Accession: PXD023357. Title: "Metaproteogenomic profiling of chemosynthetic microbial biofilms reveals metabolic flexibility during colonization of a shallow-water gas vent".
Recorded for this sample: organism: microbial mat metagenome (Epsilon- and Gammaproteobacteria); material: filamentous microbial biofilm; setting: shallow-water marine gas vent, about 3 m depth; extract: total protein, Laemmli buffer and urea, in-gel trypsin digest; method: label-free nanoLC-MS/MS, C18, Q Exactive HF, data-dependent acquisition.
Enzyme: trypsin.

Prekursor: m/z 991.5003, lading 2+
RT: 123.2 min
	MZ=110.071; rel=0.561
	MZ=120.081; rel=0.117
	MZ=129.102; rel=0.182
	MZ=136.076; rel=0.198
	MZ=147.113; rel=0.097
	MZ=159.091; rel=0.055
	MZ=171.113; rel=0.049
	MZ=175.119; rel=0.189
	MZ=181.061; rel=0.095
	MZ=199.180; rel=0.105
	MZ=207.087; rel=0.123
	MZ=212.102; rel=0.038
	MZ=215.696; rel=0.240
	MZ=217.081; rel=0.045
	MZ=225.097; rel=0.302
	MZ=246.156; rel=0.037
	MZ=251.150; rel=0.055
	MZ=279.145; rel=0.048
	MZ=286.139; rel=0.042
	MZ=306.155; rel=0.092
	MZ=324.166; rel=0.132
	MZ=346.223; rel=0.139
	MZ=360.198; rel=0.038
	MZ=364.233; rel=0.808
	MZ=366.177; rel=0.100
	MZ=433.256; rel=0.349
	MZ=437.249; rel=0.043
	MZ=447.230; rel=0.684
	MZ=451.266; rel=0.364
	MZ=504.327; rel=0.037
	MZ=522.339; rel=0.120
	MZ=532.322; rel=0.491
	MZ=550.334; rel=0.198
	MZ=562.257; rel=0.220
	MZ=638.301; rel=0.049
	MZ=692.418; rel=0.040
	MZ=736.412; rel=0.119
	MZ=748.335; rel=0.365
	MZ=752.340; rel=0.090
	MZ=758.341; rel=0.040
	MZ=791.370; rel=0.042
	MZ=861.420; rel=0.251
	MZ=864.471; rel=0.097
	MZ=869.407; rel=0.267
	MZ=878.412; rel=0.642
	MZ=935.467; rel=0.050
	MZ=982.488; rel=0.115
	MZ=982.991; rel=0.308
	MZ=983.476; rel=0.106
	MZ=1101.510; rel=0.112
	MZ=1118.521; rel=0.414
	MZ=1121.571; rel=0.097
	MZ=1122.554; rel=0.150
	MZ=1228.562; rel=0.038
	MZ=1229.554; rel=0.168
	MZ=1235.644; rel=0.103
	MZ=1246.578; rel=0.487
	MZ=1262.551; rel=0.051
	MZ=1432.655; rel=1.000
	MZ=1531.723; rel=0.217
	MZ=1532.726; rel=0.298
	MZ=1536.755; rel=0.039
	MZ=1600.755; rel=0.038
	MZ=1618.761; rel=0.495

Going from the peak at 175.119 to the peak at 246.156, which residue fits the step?
The gap equals 71.037 and corresponds to alanine (A), which has a residue mass of 71.037.

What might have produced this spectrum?
  LIHSVWQQEIWDSNAR | high

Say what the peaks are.
110.071 = immonium H; 159.091 = immonium W; 175.119 = y1; 199.180 = a2; 207.087 = int HS-H2O; 225.097 = int HS; 246.156 = y2; 251.150 = int IH; 306.155 = int HSV-H2O; 324.166 = int HSV; 346.223 = b3-H2O; 360.198 = y3; 364.233 = b3; 433.256 = b4-H2O; 437.249 = int IHSV; 447.230 = y4; 451.266 = b4; 522.339 = a5; 532.322 = b5-H2O; 550.334 = b5; 562.257 = y5; 736.412 = b6; 748.335 = y6; 861.420 = y7; 864.471 = b7; 869.407 = y14-H2O(2+); 878.412 = y14(2+); 982.488 = precursor-H2O(2+); 982.991 = precursor-NH3(2+); 1118.521 = y9; 1121.571 = b9; 1228.562 = y10-H2O; 1229.554 = y10-NH3; 1246.578 = y10; 1432.655 = y11; 1531.723 = y12; 1532.726 = y12 iso1; 1600.755 = y13-H2O; 1618.761 = y13

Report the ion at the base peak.
Identity of m/z 1432.655: y11 - the last 11 residues (WQQEIWDSNAR), charge 1+.

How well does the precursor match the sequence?
The calculated m/z equals 991.4976; accordingly, the error equals +2.7 ppm.